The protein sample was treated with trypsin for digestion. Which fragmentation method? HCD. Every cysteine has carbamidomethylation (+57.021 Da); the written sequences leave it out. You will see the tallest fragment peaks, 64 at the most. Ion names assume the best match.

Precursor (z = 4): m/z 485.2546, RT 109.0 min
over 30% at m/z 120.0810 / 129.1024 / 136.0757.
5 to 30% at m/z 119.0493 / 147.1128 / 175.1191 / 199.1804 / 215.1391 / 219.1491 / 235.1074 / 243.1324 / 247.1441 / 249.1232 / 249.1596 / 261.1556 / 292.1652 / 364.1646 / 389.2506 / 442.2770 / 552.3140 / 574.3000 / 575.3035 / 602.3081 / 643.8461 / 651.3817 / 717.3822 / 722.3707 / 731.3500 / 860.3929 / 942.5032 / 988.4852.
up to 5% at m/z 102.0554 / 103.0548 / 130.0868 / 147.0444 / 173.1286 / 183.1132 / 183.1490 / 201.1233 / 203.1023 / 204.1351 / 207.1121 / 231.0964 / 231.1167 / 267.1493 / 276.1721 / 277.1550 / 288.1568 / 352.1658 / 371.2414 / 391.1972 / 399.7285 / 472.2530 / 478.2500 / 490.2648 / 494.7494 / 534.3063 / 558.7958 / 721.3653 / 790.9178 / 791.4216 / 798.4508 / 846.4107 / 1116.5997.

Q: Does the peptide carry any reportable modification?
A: The answer is no.

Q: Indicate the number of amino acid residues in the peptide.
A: 17 residues long.

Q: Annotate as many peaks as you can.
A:
  147.11 y1 +K
  204.14 y2 +G
  261.16 y3 +G
  389.25 y4 +K
  552.31 y5 +Y
  651.38 y6 +V
  798.45 y7 +F
  399.73 y7^2
  942.50 y9 +GS
  277.16 b2 +YL
  129.10 y1-H2O
  130.09 y1-NH3
  371.24 y4-H2O
  249.16 a2
  173.13 internal-VT-CO
  183.11 internal-VT-H2O
  201.12 internal-VT
  203.10 internal-TE-CO
  207.11 internal-SF-CO
  219.15 internal-FV-CO
  231.10 internal-TE
  235.11 internal-SF
  247.14 internal-FV
  276.17 internal-FK
  292.17 internal-YK
  391.20 internal-DFK
  490.26 internal-DFKV
  102.06 imm E
  120.08 imm F
  136.08 imm Y

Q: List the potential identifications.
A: YLDFKVTEGSFVYKGGK
Chance of being right: 99%

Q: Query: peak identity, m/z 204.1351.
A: The m/z 204.1351 peak is y2, meaning the last 2 residues (GK), charge 1+.